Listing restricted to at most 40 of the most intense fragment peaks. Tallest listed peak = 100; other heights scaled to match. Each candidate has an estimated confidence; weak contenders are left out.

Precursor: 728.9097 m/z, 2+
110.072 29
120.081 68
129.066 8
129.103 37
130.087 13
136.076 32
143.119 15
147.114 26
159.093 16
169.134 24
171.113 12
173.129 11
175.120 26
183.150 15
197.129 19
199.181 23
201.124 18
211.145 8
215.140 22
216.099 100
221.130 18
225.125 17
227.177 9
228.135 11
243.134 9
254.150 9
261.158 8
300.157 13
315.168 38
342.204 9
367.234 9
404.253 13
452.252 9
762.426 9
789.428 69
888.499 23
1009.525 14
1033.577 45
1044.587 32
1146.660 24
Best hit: ELGIGVVPYSPLGR (prob. 90%)
Elemental formula: C67H109N17O19; Calculated monoisotopic mass: 1455.8086 Da; Precursor mass error: -2.5 ppm; Matched intensity: 29%; Bond coverage: 6 of 13; Stretches of unproven order: E1-L2, G5-V6, P8-G13
Peak labels: y1 at 175.120; y7 at 789.428; y8 at 888.499; y10 at 1044.587; b2 at 243.134; b3 at 300.157; b2-H2O at 225.125; b5-H2O at 452.252; a2 at 215.140; GIG internal at 228.135; immonium Y at 136.076

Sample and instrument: Proteins were proteolysed with trypsin. The experiment used HCD for fragmentation.